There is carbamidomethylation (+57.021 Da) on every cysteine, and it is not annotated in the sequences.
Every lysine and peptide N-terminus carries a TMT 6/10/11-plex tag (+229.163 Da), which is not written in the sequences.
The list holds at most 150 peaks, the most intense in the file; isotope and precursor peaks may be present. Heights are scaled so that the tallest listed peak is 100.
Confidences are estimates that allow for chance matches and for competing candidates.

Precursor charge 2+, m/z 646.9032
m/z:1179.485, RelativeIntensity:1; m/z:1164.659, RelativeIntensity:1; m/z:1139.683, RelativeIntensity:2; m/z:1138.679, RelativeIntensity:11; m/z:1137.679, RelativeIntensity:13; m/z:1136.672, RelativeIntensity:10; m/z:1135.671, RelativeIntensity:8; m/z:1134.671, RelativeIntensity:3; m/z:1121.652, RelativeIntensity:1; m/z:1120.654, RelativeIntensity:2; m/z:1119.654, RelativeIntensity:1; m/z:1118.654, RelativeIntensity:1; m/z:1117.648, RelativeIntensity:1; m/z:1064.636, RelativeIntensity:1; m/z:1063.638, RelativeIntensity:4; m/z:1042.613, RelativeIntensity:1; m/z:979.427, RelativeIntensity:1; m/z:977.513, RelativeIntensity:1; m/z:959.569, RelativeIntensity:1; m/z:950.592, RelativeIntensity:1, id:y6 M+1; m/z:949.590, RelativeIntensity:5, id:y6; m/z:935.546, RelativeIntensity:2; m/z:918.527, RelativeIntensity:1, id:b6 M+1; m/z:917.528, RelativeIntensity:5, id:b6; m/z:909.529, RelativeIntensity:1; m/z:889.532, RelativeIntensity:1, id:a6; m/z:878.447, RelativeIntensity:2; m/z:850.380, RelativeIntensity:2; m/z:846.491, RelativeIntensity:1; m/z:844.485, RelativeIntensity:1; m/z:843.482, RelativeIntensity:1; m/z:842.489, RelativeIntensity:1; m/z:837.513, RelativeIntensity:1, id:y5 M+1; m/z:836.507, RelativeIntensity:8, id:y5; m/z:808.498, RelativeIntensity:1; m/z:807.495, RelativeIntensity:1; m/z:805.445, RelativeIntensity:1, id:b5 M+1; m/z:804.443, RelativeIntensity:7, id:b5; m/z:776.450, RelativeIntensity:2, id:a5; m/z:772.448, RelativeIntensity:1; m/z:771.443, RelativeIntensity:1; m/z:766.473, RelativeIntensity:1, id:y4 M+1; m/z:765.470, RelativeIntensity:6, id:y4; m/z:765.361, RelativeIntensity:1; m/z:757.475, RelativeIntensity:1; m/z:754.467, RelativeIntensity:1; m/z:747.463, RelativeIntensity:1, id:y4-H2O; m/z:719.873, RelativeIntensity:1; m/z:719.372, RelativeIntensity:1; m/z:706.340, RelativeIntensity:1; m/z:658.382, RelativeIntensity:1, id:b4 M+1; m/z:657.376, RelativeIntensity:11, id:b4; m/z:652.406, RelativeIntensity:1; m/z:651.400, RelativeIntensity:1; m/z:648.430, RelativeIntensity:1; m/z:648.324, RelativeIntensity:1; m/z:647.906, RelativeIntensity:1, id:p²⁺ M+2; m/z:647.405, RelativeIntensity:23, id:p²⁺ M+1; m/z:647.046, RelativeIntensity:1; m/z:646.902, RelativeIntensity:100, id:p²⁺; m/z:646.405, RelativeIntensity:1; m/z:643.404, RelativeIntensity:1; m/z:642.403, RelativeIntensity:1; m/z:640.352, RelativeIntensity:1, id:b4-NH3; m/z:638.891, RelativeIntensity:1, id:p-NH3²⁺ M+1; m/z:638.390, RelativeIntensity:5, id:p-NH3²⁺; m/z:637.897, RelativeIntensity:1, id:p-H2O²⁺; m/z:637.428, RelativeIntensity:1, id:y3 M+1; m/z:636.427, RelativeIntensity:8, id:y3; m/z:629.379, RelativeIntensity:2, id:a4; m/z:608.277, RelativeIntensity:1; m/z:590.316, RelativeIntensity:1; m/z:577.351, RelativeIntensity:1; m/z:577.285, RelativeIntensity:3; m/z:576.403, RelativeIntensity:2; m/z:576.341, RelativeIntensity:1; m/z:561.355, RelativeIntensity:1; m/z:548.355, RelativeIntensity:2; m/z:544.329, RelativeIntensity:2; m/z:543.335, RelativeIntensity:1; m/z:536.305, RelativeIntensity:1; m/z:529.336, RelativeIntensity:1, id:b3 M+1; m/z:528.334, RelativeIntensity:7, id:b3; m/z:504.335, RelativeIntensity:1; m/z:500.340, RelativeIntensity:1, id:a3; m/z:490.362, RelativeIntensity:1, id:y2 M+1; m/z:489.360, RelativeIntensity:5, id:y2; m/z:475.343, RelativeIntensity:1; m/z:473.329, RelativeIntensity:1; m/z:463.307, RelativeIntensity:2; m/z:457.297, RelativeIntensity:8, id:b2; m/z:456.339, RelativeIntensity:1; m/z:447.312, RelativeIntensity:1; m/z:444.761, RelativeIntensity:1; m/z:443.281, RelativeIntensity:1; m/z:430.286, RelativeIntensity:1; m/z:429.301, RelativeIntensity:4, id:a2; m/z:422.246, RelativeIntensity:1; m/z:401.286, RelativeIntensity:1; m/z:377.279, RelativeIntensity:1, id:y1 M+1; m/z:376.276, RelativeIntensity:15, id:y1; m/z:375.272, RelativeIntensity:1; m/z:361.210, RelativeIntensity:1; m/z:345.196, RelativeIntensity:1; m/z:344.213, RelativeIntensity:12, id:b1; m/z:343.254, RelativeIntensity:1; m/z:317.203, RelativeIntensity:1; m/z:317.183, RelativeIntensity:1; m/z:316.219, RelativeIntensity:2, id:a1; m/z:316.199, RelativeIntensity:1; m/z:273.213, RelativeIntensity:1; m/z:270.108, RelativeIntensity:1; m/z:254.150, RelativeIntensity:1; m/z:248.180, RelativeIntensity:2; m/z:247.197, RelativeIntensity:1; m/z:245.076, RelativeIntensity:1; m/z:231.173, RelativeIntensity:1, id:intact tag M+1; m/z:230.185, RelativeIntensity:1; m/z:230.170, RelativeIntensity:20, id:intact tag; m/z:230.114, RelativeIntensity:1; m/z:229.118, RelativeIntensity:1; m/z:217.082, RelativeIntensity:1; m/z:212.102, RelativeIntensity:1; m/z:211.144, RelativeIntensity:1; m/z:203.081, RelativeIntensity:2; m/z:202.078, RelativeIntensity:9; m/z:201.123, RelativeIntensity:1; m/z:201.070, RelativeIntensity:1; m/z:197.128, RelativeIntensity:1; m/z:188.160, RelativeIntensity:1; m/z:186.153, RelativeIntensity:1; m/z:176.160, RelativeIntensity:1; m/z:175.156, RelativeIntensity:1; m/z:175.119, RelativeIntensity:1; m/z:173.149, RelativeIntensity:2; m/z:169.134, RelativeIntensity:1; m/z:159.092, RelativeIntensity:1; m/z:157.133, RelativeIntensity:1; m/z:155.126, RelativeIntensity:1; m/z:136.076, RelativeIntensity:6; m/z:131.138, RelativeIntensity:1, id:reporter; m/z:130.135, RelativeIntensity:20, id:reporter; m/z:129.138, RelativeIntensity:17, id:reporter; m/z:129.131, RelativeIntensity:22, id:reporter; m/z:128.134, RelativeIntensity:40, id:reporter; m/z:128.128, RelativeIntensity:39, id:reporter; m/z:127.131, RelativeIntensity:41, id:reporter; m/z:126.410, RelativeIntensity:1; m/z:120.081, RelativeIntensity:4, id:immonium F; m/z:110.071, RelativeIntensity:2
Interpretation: NLAEFLK (prob. 50%); or NLAEFIK (prob. 50%)
The sequence fits with Ile and with Leu.
Precursor neutral mass: 1291.792 Da

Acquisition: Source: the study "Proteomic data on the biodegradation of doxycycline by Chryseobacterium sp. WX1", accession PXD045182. Sample species: Chryseobacterium sp. P567. Experimental condition: strain: WX1; material: cells; time: 24 h; medium: doxycycline degradation medium. The protein sample was treated with trypsin for digestion. Instrument: Orbitrap Exploris 480 (fragmentation by HCD).